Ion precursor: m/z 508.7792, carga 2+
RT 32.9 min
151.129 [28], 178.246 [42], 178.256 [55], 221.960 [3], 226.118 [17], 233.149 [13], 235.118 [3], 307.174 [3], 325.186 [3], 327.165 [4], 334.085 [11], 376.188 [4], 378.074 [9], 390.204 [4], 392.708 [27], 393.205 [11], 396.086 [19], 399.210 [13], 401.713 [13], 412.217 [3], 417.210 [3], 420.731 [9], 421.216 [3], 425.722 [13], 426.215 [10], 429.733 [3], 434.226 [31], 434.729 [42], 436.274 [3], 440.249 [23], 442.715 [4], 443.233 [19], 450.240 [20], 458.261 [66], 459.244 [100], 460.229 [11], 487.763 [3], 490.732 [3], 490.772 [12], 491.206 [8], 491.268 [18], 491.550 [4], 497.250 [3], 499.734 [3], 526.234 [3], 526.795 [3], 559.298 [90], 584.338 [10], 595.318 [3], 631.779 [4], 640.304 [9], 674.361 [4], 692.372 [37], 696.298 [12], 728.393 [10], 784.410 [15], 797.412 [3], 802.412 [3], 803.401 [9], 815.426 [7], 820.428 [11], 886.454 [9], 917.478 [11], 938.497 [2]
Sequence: VPQPHPQTL (confidence 0.99)
Modified residues: none
Molecular formula: C46H73N13O13
Calculated monoisotopic mass: 1015.5451 Da
Precursor error: -1.2 ppm
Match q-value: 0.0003
Protein: Transcription elongation regulator 1 (TCERG1, O14776)
Protein positions: 332-340
Order not fixed by the main ion series: P6-Q7
Assigned peaks:
- 233.149: y2
- 458.261: y4
- 595.318: y5
- 692.372: y6
- 820.428: y7
- 917.478: y8
- 459.244: y8++
- 325.186: b3
- 559.298: b5
- 784.410: b7
- 392.708: b7++
- 443.233: b8++
- 440.249: y4-H2O
- 674.361: y6-H2O
- 802.412: y7-H2O
- 803.401: y7-NH3
- 401.713: y7-H2O++
- 450.240: y8-H2O++
- 307.174: b3-H2O
- 434.226: b8-H2O++
- 226.118: int. PQ
- 235.118: int. PH
- 327.165: int. PQT
- 460.229: int. PQPH

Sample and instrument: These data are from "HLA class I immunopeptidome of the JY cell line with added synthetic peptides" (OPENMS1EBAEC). This one is from Homo sapiens. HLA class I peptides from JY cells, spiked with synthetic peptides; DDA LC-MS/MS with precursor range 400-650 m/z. Sample details: strain: JY cell line. Keep in mind that nobody digested this sample with a protease before measuring it. Tandem mass spectra were obtained by CID.